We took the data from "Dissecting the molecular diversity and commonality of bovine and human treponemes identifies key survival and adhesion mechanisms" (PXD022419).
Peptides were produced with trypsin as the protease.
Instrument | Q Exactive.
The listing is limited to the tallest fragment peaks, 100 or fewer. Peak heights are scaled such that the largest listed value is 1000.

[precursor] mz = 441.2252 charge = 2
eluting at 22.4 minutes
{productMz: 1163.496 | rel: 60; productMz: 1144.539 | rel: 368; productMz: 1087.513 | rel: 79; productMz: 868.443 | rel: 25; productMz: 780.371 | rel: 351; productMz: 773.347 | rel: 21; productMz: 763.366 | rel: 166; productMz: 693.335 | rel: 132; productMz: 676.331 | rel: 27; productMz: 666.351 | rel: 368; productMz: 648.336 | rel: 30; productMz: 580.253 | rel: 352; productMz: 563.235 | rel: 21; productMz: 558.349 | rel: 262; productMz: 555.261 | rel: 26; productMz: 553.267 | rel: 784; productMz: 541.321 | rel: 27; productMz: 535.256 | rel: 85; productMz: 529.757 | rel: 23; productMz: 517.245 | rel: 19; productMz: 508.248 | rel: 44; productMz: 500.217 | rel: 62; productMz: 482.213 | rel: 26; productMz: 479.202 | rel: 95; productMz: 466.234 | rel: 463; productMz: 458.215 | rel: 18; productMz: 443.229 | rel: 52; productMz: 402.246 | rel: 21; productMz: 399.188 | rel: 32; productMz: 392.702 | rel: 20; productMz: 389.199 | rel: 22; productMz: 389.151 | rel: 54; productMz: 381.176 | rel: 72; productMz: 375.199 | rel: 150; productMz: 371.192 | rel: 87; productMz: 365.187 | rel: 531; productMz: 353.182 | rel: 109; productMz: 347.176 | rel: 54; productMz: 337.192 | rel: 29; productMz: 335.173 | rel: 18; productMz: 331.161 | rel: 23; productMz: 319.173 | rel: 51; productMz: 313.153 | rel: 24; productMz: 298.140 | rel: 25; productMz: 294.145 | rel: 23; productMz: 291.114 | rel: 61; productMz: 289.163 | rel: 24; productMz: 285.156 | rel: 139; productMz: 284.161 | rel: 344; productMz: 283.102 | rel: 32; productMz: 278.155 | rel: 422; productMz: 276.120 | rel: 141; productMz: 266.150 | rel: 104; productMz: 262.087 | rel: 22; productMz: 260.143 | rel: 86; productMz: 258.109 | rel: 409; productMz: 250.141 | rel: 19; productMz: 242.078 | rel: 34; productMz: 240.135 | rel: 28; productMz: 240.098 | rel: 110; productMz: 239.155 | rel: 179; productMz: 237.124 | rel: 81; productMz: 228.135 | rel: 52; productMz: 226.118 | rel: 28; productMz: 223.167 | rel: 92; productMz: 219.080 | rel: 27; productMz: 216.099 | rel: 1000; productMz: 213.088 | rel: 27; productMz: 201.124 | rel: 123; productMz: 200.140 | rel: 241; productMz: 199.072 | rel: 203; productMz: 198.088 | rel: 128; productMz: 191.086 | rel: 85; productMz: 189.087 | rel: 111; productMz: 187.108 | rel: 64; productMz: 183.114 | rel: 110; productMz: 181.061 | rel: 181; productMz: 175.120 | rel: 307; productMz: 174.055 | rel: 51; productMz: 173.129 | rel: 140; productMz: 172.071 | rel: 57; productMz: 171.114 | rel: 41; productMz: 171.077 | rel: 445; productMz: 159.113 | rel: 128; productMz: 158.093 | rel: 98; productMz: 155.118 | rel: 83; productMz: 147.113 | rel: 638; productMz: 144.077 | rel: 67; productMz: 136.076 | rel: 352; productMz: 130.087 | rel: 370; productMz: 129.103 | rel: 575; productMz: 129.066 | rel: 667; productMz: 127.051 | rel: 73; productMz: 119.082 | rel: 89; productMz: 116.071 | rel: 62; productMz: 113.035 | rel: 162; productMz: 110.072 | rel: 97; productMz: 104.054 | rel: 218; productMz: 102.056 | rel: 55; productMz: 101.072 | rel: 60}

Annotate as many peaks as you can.
104.054 [Imm-M] | 129.103 [y1-H2O] | 130.087 [y1-NH3] | 147.113 [y1] | 198.088 [b2-H2O] | 199.072 [b2-NH3] | 216.099 [b2] | 258.109 [internal-STS-H2O] | 260.143 [y2-H2O] | 276.120 [internal-STS] | 278.155 [y2] | 347.176 [y3-H2O] | 365.187 [y3] | 399.188 [b4-NH3] | 466.234 [y4] | 535.256 [y5-H2O] | 553.267 [y5] | 648.336 [y6-H2O] | 666.351 [y6] | 763.366 [y7-NH3]

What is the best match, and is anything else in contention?
TNISTSMK (very strong, 99%)

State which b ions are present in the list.
b2.

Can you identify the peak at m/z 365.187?
The ion observed at m/z 365.187 is y3. It represents the last 3 residues (SMK), charge 1+.

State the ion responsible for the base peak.
The peak at m/z 216.099 is the ion b2, which here means the first 2 residues (TN), charge 1+.

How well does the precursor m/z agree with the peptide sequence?
Computed m/z 441.2235, giving +3.9 ppm error.